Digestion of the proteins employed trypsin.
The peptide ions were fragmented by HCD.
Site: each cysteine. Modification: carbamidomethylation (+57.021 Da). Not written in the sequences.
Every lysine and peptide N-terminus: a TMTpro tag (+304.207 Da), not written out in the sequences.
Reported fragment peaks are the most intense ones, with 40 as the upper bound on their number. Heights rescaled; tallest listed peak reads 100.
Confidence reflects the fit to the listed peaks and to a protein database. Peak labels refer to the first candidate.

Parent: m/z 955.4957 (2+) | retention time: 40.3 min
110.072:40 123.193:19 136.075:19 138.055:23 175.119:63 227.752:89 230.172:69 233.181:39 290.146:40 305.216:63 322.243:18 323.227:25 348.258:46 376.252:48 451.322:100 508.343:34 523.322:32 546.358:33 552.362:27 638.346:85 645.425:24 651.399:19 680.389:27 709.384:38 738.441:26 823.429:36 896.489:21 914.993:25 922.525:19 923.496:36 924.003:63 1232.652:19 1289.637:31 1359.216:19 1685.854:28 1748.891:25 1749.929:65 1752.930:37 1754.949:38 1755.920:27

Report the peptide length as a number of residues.
Number of residues: 12.

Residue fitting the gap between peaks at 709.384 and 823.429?
A residue mass of 114.043, that of asparagine (N), matches the observed gap of 114.045.

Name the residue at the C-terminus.
K = lysine.

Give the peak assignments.
- 451.322: y1
- 638.346: b3
- 305.216: whole tag
- 924.003: parent-CH4SO++ M+1
- 376.252: b1
- 348.258: a1
- 709.384: b4
- 923.496: parent-CH4SO++
- 823.429: b5
- 523.322: b2
- 738.441: y4
- 651.399: y3

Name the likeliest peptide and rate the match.
AFDANTM[Oxidation]TSAEK (high)

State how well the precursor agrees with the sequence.
Error +1.1 ppm vs. calculated m/z 955.4947.

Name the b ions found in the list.
b1, b2, b3, b4 and b5.